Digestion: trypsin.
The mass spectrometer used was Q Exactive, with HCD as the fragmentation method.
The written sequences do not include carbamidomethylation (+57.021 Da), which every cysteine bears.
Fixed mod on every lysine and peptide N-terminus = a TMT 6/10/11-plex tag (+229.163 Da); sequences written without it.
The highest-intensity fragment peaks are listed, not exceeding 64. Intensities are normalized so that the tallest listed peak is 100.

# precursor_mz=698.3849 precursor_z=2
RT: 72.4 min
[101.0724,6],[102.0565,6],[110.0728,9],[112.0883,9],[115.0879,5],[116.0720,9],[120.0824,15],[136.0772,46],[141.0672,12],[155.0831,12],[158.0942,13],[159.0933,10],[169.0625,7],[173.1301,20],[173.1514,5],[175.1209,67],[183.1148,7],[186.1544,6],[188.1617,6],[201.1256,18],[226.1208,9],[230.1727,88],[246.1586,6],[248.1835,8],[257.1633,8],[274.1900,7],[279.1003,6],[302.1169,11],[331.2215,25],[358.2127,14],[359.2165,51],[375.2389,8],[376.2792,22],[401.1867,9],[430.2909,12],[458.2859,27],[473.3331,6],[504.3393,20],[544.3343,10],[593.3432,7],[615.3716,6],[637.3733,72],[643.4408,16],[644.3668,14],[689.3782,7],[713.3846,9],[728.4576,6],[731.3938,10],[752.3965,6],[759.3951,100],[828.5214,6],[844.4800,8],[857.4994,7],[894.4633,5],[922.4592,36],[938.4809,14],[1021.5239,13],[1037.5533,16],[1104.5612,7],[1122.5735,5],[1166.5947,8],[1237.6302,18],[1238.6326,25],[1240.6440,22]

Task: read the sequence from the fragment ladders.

The precursor at m/z 698.3849 with charge 2+ has a neutral mass of 1394.755 Da.

y ions in order from the C-terminus, measured from water plus a proton (19.018):
y1 175.1209: +156.1031 = R
y2 274.1900: +99.0691 = V
y3 375.2389: +101.0489 = T
y5 637.3733: +262.1344 = perhaps V + Y (order unknown)
y6 752.3965: +115.0232 = D
y7 938.4809: +186.0844 = W
y8 1037.5533: +99.0724 = V
Final y -> MH+: 358.21 = E with the terminal +229.16

b ions read from the N-terminal end; the starting point is a proton (1.007):
b1 359.2165: +358.2092 = E with the terminal +229.16
b2 458.2859: +99.0694 = V
b3 644.3668: +186.0809 = W
b4 759.3951: +115.0283 = D
b5 922.4592: +163.0641 = Y
b6 1021.5239: +99.0647 = V
b7 1122.5735: +101.0496 = T
Last b ion to whole peptide (MH+, less water): 255.18 = perhaps R + V (order unknown)

EVWDYVTVR, calculated mass 1394.740 Da, is the peptide that was matched.

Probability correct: 99%
Fragment assignments: y_1 175.1209, y_2 274.1900, y_3 375.2389, y_5 637.3733, y_6 752.3965, y_7 938.4809, y_8 1037.5533, b_1 359.2165, b_2 458.2859, b_3 644.3668, b_4 759.3951, b_5 922.4592, b_6 1021.5239, b_7 1122.5735, y_1-NH3 158.0942, y_2-NH3 257.1633, y_3-NH3 358.2127, b_7-H2O 1104.5612, a_1 331.2215, a_2 430.2909, a_5 894.4633, p-H2O(2+) 689.3782, internal VT-CO 173.1301, internal VT-H2O 183.1148, internal VT 201.1256, internal DY 279.1003, internal WD 302.1169, internal VWD 401.1867, imm(E) 102.0565, imm(R-NH3) 112.0883, imm(Y) 136.0772, imm(W) 159.0933, cleaved tag 230.1727